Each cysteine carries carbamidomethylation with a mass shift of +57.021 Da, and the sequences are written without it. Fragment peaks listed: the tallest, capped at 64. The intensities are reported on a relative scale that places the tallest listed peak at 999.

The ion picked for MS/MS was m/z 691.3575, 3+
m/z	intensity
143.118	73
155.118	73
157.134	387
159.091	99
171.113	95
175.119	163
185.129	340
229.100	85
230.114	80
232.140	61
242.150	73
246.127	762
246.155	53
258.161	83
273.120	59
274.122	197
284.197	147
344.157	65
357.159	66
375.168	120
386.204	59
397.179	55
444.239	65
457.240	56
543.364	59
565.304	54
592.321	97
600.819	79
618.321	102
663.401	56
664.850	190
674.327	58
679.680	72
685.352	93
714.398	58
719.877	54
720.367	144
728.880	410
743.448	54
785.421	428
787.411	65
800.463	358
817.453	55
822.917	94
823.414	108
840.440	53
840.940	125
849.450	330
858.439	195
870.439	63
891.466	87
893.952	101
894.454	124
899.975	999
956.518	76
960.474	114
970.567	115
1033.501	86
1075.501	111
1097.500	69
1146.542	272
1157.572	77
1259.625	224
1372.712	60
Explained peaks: 175.12 y1 +R; 444.24 y7^2+; 565.30 y9^2+ +LE; 600.82 y10^2+ +A; 664.85 y11^2+ +Q; 728.88 y12^2+ +Q; 785.42 y13^2+ +L; 849.45 y14^2+ +Q; 899.98 y15^2+ +T; 956.52 y16^2+ +L; 274.12 b2 +CL; 375.17 b3 +T; 870.44 y7-NH3; 719.88 y12-H2O^2+; 720.37 y12-NH3^2+; 840.44 y14-H2O^2+; 840.94 y14-NH3^2+; 891.47 y15-NH3^2+; 357.16 b3-H2O; 246.13 a2; 685.35 parent-H2O^3+; 230.11 int(TQ); 242.15 int(QL)
Putative IDs:
  CLTQLQQALEGEREQLR	confident, 99%
Elemental formula: C85H146N28O30S; Calculated mass: 2071.0480 Da; Precursor mass error: +1.3 ppm; Bond coverage: 10 of 16; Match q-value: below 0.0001; Taxon: Frankia alni
Likely co-fragmented peptide: AIVAAGGSAIIADLNDERGEK/3 at m/z 690.70, with 185.13 b2; 284.20 b3; 618.32 y5; 960.47 y8; 1075.50 y9; 1146.54 y10; 1259.63 y11; 1372.71 y12

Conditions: Biological source: Frankia alni ACN14a. The sample: strain: ACN14a. The digest was prepared with trypsin. Data were collected on Q Exactive.